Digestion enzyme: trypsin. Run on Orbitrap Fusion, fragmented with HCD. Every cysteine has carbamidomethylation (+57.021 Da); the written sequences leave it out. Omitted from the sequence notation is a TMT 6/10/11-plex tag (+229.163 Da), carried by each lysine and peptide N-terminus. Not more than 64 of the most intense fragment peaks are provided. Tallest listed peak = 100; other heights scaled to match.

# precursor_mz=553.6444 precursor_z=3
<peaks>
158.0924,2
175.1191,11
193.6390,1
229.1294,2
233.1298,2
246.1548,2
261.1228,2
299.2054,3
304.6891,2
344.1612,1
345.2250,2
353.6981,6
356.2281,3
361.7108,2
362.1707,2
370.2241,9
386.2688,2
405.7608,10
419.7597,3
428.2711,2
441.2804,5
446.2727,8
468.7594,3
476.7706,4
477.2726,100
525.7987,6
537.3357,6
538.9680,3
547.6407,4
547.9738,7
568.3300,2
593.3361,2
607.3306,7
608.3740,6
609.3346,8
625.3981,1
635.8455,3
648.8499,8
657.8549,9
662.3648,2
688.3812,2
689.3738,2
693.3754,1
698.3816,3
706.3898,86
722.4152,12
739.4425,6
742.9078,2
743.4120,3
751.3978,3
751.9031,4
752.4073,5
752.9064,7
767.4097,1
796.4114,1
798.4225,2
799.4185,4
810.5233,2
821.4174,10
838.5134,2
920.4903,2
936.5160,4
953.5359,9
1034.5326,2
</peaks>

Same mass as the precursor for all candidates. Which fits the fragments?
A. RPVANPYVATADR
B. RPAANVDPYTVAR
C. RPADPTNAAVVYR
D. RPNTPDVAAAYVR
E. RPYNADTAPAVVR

RPAANVDPYTVAR, option B.

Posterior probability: 99%
Peak labels:
mz,ion
175.12,y1
246.15,y2
345.23,y3
446.27,y4
609.33,y5
706.39,y6
353.70,y6++
821.42,y7
920.49,y8
1034.53,y9
386.27,b1
193.64,b1++
625.40,b4
739.44,b5
370.22,b5++
838.51,b6
419.76,b6++
953.54,b7
477.27,b7++
525.80,b8++
607.33,b9++
657.85,b10++
742.91,b12++
158.09,y1-NH3
229.13,y2-NH3
688.38,y6-H2O
537.34,b3-NH3
608.37,b4-NH3
304.69,b4-NH3++
722.42,b5-NH3
361.71,b5-NH3++
936.52,b7-NH3
468.76,b7-NH3++
648.85,b10-H2O++
698.38,b11-H2O++
547.64,parent-H2O+++
547.97,parent-NH3+++
233.13,int PY-CO
261.12,int PY
344.16,int PYT-H2O
362.17,int PYT
743.41,b12++ 13C